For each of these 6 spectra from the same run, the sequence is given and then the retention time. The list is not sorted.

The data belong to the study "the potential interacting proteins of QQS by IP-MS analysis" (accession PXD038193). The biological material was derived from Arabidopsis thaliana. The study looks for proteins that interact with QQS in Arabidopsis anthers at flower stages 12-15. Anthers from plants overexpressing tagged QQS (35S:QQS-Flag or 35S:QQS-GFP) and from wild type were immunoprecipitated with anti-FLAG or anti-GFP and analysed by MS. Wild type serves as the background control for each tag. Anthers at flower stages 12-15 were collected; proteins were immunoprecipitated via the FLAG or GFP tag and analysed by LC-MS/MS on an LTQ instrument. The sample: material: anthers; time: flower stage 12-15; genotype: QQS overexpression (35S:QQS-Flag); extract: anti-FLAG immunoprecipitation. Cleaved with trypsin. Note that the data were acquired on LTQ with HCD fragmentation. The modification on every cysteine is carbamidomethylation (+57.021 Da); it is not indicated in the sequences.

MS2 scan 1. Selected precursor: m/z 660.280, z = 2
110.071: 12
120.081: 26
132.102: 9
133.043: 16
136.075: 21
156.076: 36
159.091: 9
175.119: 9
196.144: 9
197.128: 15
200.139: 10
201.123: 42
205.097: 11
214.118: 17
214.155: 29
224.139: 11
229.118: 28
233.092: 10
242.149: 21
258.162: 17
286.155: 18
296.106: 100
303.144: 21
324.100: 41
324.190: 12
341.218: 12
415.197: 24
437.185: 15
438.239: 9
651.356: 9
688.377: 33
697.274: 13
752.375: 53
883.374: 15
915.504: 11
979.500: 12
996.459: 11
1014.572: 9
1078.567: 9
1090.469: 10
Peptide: CYLSVACYFH
Probability correct: 0.99
Fragment annotation:
- imm(H), 110.071
- imm(F), 120.081
- a1, 133.043
- imm(Y), 136.075
- y1, 156.076
- LS internal, 201.123
- a2, 296.106
- y2, 303.144
- b2, 324.100
- b3, 437.185
- y5, 697.274
- y7, 883.374
- y8, 996.459
Elution time: 47.3 minutes

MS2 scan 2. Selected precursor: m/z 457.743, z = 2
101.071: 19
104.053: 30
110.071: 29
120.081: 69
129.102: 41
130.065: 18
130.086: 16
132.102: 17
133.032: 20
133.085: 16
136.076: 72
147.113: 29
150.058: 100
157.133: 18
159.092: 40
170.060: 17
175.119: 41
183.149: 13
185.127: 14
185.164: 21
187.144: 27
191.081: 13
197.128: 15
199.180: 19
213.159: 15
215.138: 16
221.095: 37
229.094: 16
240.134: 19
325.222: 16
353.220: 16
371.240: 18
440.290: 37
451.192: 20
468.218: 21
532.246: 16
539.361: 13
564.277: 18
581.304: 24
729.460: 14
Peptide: NNPAALLAM
Probability correct: 0.99
Fragment annotation:
- imm(M), 104.053
- y1, 150.058
- y2, 221.095
- b2, 229.094
- PAA internal, 240.134
- PAAL internal, 353.220
- b5-NH3, 451.192
- b5, 468.218
- b6-NH3, 564.277
- b6, 581.304
Elution time: 44.2 minutes

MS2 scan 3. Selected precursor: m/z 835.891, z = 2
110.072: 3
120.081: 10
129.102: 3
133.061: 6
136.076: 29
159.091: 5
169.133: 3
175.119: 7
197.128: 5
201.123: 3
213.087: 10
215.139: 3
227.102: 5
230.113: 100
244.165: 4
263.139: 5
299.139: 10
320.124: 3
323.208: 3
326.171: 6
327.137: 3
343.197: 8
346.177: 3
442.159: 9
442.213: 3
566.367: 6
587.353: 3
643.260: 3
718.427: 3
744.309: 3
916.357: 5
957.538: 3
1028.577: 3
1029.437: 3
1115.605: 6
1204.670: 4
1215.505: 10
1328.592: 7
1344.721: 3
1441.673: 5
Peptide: DGWFHTGDIGEILPN
Probability correct: 0.99
Fragment annotation:
- imm(H), 110.072
- imm(F), 120.081
- y1, 133.061
- imm(W), 159.091
- y2-NH3, 213.087
- y2, 230.113
- y3-NH3, 326.171
- y3, 343.197
- b5, 643.260
- b6, 744.309
- b8, 916.357
- b9, 1029.437
- b11, 1215.505
- b12, 1328.592
- b13, 1441.673
Elution time: 51.4 minutes

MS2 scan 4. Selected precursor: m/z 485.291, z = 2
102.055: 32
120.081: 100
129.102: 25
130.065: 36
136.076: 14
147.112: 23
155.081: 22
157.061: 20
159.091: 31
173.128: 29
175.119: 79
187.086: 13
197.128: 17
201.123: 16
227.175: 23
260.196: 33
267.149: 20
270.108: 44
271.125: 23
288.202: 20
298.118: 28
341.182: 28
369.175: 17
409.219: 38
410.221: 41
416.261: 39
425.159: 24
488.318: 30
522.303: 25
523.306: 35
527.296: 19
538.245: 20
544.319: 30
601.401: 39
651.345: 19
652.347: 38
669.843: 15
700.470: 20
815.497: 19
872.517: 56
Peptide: PGDVISLLR
Probability correct: 0.90
Fragment annotation:
- b2, 155.081
- y1, 175.119
- b3, 270.108
- y2, 288.202
- a4, 341.182
- b4, 369.175
- y4, 488.318
- y5, 601.401
- y6, 700.470
- y7, 815.497
- y8, 872.517
Elution time: 40.8 minutes

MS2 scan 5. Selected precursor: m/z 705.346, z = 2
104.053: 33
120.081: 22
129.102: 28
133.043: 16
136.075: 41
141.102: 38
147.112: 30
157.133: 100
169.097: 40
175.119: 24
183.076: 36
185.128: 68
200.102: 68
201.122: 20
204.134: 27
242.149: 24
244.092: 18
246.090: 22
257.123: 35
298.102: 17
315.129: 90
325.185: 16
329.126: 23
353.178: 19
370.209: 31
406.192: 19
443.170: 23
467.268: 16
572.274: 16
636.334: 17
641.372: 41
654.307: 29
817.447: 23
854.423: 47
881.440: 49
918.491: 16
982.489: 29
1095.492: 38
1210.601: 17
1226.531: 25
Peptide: PACNISITFSDGK
Probability correct: 0.90
Fragment annotation:
- imm(F), 120.081
- y1-H2O, 129.102
- imm(C(cam)), 133.043
- a2, 141.102
- y1, 147.112
- b2, 169.097
- y2, 204.134
- b3, 329.126
- y4, 406.192
- b4, 443.170
- y6, 654.307
- y8, 854.423
Elution time: 31.9 minutes

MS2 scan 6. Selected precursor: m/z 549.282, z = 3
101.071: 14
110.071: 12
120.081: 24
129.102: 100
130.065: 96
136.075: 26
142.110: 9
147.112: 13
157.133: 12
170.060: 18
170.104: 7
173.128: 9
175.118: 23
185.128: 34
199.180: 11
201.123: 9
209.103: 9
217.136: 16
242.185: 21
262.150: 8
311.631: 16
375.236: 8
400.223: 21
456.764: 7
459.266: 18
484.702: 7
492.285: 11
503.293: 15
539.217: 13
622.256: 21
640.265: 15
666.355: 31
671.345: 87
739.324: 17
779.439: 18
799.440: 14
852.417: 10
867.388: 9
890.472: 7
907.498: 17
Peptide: HASNETVQLYQLSR
Probability correct: 0.99
Fragment annotation:
- imm(Q), 101.071
- imm(H), 110.071
- imm(Y), 136.075
- y1, 175.118
- b2, 209.103
- y2, 262.150
- b6-H2O^2, 311.631
- y3, 375.236
- y4, 503.293
- b5, 539.217
- b6-H2O, 622.256
- b6, 640.265
- y5, 666.355
- y6, 779.439
- b8, 867.388
- y7-NH3, 890.472
- y7, 907.498
Elution time: 26.7 minutes